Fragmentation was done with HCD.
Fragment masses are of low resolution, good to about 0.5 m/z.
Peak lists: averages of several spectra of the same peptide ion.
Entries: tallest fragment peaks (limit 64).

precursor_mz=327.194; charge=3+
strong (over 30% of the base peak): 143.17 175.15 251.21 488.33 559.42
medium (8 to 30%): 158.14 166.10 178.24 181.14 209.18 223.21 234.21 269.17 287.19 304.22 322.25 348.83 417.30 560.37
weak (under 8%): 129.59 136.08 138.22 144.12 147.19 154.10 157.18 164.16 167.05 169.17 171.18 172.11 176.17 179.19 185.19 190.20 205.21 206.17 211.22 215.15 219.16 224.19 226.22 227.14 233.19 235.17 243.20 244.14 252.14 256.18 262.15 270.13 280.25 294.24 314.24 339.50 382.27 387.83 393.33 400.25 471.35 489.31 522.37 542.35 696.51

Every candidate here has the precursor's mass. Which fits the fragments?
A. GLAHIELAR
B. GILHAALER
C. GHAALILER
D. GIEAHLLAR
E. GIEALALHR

GILHAALER, choice B. Matched b and y ions stand at 4 for A, 11 for B, 7 for C, 2 for D and 2 for E.

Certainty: confident
Annotated peaks: y5 at 559.42 | a2 at 143.17 | y1 at 175.15 | y4 at 488.33 | y6++ at 348.83 | y5 M+1 at 560.37 | y3++ at 209.18 | y2-NH3 at 287.19 | y2 at 304.22 | y3 at 417.30 | y1-NH3 at 158.14 | y3-NH3 at 400.25 | y4 M+1 at 489.31 | y6 at 696.51 | y1-H2O at 157.18 | b2 at 171.18 | y5++ at 280.25 | b4++ at 211.22